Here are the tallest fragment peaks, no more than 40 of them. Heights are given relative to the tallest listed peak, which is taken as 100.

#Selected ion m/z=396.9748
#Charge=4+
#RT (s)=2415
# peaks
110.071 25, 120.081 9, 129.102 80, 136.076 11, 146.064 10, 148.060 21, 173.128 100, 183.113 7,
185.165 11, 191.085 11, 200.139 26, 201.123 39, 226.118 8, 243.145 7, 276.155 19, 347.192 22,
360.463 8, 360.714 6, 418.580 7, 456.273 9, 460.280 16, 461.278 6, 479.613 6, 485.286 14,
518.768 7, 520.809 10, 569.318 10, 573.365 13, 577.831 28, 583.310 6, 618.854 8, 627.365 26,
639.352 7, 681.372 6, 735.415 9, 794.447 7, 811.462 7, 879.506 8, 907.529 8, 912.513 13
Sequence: MSLVNKTTHLIAKE
Conf.: 99%
Chemical formula: C69H121N19O21S; Matched intensity: 68%; Cleavages seen: 12 of 13; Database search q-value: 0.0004; Source protein: 26S proteasome non-ATPase regulatory subunit 12 (PSMD12, O00232); Location: 436-449; Organism: Homo sapiens; Precursor neutral mass: 1583.870 Da; Residues the ladder does not order: T8-H9
Ion assignments:
148.06: y1
276.16: y2
347.19: y3
460.28: y4
573.37: y5
811.46: y7
912.51: y8
520.81: y9^2+
577.83: y10^2+
627.37: y11^2+
418.58: y11^3+
456.27: y12^3+
485.29: y13^3+
794.45: y7-NH3
569.32: y10-NH3^2+
618.85: y11-NH3^2+
191.09: a2
173.13: internal SL-CO
183.11: internal SL-H2O
200.14: internal AK
201.12: internal SL
243.15: internal NK
110.07: Imm-H

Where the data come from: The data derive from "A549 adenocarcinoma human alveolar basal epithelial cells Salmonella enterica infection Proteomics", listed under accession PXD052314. Organisms in this study: Escherichia coli and Homo sapiens. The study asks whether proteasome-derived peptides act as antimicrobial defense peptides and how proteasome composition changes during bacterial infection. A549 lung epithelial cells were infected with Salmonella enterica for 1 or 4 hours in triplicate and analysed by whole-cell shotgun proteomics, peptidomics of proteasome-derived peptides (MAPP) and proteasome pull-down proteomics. The sample: strain: A549; material: cells. Peptides analyzed as is, no protease digest. Peptides were fragmented with HCD and the spectra were recorded on Orbitrap Exploris 480.